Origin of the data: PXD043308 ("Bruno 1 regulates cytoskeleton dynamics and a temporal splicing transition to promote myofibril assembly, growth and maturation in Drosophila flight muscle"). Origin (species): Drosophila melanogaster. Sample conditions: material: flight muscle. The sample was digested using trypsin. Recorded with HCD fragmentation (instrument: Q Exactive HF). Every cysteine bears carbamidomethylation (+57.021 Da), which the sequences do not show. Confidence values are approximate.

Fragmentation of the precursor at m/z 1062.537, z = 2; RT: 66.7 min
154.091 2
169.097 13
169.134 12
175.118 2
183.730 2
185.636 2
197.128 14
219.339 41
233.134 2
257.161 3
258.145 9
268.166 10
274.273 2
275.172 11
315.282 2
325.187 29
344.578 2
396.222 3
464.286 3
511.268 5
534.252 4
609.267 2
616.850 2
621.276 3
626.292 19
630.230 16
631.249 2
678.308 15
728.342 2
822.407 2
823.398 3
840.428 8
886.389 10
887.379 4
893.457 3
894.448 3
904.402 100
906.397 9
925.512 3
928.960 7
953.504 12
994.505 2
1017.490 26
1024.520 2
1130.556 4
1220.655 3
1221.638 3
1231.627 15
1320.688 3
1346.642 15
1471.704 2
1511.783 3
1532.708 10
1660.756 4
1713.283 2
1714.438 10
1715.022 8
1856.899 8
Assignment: APVPVQWDTLLPEGSSGDQK
Conf.: almost certain
PTMs: none
Chemical formula: C94H146N24O32
Calculated monoisotopic mass: 2123.0535 Da
Intensity explained: 69%
Bond coverage: 13 of 19
From protein: SUMO-activating enzyme subunit (Uba2, Q7KJV6)
Protein positions: 298-317
Species: Drosophila melanogaster
Observed mass: 2123.059 Da
Peak assignments:
b2	169.10
int(PV-CO)	169.13
int(PV)	197.13
y2-H2O	257.16
y2-NH3	258.15
b3	268.17
y2	275.17
int(PVQ)	325.19
b5	464.29
int(PVQW)	511.27
y5	534.25
y6	621.28
int(PVQWD)	626.29
y7	678.31
y9-H2O	886.39
y9-NH3	887.38
b8	893.46
y9	904.40
y17++	928.96
b9	994.51
y10	1017.49
y11	1130.56
b11	1220.66
y12	1231.63
y13	1346.64
y14	1532.71
y15	1660.76
y17	1856.90